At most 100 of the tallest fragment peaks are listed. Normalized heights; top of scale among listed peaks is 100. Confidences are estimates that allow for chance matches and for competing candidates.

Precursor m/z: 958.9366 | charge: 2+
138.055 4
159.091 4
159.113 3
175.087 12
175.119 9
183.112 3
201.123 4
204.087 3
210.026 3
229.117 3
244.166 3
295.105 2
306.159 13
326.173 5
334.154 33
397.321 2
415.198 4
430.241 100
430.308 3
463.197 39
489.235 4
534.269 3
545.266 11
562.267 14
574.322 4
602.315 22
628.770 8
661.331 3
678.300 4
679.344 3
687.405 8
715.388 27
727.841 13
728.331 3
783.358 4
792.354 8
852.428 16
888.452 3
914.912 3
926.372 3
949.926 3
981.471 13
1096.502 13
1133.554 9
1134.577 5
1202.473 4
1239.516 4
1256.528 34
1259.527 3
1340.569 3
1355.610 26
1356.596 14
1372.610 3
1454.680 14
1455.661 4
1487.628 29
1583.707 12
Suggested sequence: FWEVVC[Carbamidomethyl]DEHGIDPTGR
How sure: 0.99
Elemental formula: C84H121N23O27S
Error: +3.3 ppm
Intensity explained: 75%
Observed mass: 1915.859 Da
Annotated peaks: 159.09 imm. W; 175.12 y(1); 201.12 int. EV-CO; 229.12 int. EV; 306.16 a(2); 326.17 int. IDP; 334.15 b(2); 415.20 int. WEV; 430.24 y(4); 463.20 b(3); 534.27 a(4); 545.27 y(5); 562.27 b(4); 628.77 y(11)++; 661.33 b(5); 678.30 y(12)++; 727.84 y(13)++; 783.36 y(14)-H2O++; 792.35 y(14)++; 852.43 y(8); 949.93 prec-H2O++; 981.47 y(9); 1096.50 y(10); 1202.47 b(9); 1239.52 y(11)-NH3; 1256.53 y(11); 1259.53 b(10); 1355.61 y(12); 1372.61 b(11); 1454.68 y(13); 1487.63 b(12); 1583.71 y(14)

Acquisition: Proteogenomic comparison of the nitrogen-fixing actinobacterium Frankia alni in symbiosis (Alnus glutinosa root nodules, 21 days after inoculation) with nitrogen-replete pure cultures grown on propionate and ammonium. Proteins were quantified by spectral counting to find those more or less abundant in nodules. Sample conditions: organism: Frankia alni; strain: ACN14a. Enzyme used for proteolysis: trypsin. Instrument used: Q Exactive HF.